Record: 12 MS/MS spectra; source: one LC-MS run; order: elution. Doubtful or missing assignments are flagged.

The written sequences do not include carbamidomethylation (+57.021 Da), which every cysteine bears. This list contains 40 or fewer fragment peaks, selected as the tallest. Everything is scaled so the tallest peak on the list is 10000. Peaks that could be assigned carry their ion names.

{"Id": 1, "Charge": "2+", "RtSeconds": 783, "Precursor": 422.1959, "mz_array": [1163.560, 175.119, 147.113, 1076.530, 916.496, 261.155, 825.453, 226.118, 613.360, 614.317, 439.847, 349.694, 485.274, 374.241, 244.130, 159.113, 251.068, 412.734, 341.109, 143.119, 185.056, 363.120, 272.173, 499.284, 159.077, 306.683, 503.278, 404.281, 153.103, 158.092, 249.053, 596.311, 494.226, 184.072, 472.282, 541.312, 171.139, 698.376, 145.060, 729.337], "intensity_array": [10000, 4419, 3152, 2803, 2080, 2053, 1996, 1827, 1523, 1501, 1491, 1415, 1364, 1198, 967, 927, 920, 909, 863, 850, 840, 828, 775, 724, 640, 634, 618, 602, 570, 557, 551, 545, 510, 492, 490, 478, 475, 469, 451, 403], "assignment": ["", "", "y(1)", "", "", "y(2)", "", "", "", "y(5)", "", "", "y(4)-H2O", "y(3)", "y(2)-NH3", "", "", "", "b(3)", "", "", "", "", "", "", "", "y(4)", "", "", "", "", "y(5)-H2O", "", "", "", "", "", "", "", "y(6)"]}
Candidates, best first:
  NDE[Dehydrated]ELNK - leaning, 65%
  NDEE[Dehydrated]LNK - doubtful, 15%
  ND[Dehydrated]EELNK - doubtful, 10%
The fragments leave the site open.

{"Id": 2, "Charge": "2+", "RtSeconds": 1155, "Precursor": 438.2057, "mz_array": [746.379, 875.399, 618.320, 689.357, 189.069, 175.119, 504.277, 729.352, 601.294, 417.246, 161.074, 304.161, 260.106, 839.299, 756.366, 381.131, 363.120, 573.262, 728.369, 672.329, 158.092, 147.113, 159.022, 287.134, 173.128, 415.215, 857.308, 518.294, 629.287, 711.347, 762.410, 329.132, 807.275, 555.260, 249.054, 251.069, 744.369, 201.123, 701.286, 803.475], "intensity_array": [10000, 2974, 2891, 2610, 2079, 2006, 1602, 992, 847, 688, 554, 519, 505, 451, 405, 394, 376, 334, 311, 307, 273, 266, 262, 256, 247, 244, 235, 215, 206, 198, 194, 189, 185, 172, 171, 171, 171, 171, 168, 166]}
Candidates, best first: not identified

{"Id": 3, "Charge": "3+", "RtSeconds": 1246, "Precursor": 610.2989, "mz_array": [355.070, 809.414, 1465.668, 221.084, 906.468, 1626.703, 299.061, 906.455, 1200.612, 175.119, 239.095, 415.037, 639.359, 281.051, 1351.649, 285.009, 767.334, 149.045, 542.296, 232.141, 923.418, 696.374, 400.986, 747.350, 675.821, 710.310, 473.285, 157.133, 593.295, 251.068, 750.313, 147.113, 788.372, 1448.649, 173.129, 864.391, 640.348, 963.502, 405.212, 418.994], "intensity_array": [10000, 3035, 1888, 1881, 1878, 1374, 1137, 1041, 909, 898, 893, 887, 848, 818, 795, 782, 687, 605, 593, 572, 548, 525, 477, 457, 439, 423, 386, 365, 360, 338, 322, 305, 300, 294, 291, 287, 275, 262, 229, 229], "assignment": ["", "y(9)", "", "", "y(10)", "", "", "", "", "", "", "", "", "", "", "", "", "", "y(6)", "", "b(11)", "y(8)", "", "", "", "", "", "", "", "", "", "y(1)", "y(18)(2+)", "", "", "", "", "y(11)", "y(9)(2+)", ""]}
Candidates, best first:
  VGPP[Oxidation]GP[Oxidation]SGNAGPP[Oxidation]GPP[Oxidation]GPAGK - doubtful, 30%
  VGP[Oxidation]P[Oxidation]GPSGNAGPP[Oxidation]GPP[Oxidation]GPAGK - doubtful, 5%
The fragments leave the site open.

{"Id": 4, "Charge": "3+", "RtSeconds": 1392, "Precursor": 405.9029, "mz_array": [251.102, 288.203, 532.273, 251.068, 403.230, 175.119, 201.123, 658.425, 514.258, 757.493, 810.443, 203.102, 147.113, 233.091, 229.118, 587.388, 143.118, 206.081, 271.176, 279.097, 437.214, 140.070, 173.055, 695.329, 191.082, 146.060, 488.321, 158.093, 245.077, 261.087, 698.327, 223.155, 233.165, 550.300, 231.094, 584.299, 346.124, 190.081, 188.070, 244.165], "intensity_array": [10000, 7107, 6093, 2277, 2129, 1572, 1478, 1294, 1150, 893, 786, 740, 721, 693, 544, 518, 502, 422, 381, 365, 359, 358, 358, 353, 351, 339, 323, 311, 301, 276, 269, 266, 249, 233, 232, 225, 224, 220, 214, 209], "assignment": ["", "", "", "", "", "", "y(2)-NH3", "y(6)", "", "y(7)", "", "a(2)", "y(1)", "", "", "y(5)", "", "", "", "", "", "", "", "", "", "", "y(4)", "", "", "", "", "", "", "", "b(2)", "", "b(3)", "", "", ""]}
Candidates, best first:
  TEDIVAVQK[Methyl]AK - doubtful, 35%

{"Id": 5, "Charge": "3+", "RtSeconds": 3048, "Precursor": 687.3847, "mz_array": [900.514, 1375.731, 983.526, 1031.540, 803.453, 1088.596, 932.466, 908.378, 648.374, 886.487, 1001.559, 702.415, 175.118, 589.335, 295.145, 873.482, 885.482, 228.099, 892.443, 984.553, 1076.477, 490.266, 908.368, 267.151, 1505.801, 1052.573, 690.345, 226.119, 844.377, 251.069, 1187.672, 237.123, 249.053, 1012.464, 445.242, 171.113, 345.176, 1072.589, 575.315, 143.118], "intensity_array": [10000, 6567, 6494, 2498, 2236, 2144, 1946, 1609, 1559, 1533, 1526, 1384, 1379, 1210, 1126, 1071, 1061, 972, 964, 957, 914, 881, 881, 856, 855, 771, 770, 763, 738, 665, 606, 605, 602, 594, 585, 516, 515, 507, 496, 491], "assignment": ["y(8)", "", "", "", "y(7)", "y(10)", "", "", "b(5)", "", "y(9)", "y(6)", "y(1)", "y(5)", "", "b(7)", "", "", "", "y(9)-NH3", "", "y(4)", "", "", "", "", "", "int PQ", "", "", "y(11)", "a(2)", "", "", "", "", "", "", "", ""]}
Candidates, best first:
  YTKK[Formyl]VPQVSTPTLVEVSR - tentative, 45%
  YTK[Formyl]KVPQVSTPTLVEVSR - doubtful, 35%
  [Formyl]-YTKKVPQVSTPTLVEVSR - doubtful, 10%
The fragments leave the site open.

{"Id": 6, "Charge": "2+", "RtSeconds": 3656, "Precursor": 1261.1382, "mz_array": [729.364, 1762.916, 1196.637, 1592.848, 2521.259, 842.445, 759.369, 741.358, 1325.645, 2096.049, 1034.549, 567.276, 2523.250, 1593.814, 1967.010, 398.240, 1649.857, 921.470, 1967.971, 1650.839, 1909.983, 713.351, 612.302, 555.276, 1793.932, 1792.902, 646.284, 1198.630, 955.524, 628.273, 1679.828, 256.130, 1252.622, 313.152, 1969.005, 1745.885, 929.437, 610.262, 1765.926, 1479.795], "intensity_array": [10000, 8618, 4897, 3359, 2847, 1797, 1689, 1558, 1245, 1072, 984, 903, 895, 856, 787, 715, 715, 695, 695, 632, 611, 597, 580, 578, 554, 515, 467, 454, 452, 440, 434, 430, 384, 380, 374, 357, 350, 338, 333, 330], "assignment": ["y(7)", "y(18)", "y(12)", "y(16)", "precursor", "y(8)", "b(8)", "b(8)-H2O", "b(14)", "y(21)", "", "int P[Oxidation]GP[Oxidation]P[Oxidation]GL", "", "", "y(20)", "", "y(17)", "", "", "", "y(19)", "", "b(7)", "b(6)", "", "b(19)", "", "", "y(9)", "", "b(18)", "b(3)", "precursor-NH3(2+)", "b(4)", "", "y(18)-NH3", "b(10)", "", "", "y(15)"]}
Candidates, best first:
  GPTGIEGFP[Oxidation]GP[Oxidation]P[Oxidation]GLP[Oxidation]GAIIPGQTGNR - leaning, 75%

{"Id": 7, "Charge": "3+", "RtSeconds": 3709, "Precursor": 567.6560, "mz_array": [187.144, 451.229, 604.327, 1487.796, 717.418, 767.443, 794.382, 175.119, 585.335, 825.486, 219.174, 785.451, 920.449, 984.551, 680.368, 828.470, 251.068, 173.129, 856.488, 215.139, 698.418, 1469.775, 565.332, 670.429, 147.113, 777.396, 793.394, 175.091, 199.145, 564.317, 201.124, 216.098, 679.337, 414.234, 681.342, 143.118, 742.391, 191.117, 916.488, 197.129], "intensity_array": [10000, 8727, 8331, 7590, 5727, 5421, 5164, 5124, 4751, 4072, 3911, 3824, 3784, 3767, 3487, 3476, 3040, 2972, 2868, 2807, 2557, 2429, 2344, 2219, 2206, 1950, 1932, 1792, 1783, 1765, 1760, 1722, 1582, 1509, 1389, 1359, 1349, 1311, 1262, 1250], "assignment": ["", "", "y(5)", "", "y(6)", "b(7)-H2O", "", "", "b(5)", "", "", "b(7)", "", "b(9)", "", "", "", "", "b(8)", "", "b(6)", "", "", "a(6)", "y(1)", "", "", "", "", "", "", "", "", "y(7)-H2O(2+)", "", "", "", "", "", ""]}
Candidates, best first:
  IRIDSLSAQLSQLQ[Deamidated]K - leaning, 70%
  IRIDSLSAQLSQ[Deamidated]LQK - doubtful, 25%
The fragments leave the site open.

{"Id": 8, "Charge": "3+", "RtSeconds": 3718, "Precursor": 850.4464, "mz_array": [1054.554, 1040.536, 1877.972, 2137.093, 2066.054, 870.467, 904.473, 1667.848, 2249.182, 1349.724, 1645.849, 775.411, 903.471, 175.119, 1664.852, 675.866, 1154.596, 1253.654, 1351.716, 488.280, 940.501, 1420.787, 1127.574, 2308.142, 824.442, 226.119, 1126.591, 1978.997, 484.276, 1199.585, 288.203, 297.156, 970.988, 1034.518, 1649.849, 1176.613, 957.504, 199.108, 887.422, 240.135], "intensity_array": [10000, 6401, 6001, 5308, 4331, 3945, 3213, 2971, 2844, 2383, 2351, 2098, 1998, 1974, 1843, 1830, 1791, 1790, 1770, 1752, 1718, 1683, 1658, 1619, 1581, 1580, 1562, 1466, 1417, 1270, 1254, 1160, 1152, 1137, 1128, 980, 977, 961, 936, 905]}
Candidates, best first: unknown

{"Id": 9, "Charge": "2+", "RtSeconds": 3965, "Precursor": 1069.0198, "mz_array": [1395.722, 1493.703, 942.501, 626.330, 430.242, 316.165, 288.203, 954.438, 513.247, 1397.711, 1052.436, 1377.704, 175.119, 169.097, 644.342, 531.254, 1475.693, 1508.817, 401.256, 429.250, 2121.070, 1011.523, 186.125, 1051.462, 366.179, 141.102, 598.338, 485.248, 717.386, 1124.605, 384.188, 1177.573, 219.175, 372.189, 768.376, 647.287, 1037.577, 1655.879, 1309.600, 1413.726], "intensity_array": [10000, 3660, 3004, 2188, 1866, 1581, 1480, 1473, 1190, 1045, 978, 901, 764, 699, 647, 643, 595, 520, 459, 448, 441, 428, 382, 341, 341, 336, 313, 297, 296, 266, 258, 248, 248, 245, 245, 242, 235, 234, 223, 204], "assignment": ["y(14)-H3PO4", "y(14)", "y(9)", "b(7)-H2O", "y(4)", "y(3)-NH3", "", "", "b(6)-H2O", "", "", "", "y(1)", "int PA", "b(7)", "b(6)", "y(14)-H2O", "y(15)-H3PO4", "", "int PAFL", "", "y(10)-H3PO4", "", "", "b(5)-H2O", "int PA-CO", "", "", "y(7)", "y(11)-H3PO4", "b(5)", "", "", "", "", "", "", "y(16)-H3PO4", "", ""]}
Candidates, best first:
  GGTPAFLPSSLS[Phospho]PQSSLPASR - confident, 98%

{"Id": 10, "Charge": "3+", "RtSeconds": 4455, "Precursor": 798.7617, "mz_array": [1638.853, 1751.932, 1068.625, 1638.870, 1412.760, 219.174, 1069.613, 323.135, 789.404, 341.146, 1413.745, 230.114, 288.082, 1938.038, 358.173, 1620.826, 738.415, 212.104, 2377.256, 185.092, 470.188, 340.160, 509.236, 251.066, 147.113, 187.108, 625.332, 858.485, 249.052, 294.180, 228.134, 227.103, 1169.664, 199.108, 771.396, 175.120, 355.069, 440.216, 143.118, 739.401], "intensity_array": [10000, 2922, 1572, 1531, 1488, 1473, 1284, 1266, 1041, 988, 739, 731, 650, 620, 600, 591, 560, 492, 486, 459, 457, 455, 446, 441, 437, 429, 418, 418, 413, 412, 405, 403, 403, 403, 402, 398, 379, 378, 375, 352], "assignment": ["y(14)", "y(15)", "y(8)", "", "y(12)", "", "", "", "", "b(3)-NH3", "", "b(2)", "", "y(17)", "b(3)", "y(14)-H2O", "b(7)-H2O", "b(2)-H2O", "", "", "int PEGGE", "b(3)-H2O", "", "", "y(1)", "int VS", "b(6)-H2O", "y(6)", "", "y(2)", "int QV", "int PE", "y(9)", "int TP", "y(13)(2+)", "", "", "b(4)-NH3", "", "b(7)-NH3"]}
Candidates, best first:
  QTQVSVLPEGGETPLFK[Methyl]QFFK - fairly confident, 85%

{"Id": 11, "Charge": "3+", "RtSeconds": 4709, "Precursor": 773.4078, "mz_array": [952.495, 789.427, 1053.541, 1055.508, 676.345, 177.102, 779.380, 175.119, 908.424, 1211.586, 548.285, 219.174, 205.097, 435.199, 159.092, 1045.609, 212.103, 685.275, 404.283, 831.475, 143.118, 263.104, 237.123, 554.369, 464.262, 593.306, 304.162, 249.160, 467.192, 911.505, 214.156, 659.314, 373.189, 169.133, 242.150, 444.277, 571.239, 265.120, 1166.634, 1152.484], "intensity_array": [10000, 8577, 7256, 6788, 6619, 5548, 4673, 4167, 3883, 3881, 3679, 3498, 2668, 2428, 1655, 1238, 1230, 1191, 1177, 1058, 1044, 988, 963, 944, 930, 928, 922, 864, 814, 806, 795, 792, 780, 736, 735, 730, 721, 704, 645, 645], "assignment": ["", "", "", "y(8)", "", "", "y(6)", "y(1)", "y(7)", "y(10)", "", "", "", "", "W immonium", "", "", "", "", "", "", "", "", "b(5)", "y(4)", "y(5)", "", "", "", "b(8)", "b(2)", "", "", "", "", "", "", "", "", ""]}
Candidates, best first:
  AK[Methyl]QIVWNGPVGVFEWEAFAR - fairly confident, 85%

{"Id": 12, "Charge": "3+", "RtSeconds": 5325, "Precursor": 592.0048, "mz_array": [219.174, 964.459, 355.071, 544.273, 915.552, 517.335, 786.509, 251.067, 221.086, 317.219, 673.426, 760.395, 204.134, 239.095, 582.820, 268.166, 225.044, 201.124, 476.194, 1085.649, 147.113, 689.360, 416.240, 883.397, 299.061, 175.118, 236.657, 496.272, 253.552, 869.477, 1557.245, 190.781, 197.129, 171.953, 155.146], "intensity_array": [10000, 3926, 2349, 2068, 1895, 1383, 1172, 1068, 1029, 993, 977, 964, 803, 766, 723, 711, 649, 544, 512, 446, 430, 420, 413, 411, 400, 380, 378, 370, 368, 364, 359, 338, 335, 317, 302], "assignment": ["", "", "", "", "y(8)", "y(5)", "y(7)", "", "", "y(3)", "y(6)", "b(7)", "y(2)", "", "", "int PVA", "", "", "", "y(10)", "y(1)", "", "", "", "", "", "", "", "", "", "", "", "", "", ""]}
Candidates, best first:
  YSLEPVAVELK[Formyl]SLLGK - fairly confident, 90%

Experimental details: The biological material was derived from Homo sapiens. Sample details: material: laser-microdissected glomeruli (FFPE kidney biopsy); clinical group: C3 glomerulonephritis. The protease here was trypsin.